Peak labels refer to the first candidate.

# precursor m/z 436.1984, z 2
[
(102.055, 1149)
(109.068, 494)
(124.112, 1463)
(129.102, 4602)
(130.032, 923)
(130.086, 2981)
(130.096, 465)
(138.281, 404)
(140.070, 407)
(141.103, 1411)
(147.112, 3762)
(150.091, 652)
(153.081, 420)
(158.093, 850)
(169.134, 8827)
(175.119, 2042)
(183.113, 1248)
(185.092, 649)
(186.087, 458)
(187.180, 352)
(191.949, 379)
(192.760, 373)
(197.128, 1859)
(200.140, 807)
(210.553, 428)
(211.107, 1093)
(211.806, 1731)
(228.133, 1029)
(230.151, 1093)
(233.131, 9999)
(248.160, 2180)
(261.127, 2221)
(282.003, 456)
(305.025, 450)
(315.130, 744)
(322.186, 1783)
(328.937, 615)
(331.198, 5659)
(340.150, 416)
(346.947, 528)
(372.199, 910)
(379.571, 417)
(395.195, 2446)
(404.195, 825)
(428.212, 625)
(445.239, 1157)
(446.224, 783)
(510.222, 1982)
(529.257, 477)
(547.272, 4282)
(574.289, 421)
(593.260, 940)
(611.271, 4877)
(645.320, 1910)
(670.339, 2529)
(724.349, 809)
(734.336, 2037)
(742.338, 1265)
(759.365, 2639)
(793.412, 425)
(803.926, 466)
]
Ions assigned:
  147.112 y1
  248.160 y2
  395.195 y3
  510.222 y4
  611.271 y5
  724.349 y6
  261.127 b2
  129.102 y1-H2O
  130.086 y1-NH3
  230.151 y2-H2O
  331.198 y3-CH4SO
  446.224 y4-CH4SO
  547.272 y5-CH4SO
  593.260 y5-H2O
  197.128 b2-CH4SO
  233.131 a2
Rank 1: M[Oxidation]LTDM[Oxidation]TK (firm)
PTMs: oxidation on M1 and oxidation on M5
Theoretical neutral mass: 870.3827 Da
Share of listed intensity explained: 51%
Bond coverage: 6 of 6
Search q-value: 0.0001
Protein match: Aerobic glycerol-3-phosphate dehydrogenase (glpD, P18158)
Species: Bacillus subtilis
Order taken from the database: none

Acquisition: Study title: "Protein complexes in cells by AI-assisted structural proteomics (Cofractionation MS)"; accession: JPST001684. The biological material was derived from Bacillus subtilis subsp. subtilis str. 168. Proteins were subjected to digestion with trypsin. Which instrument? Q Exactive.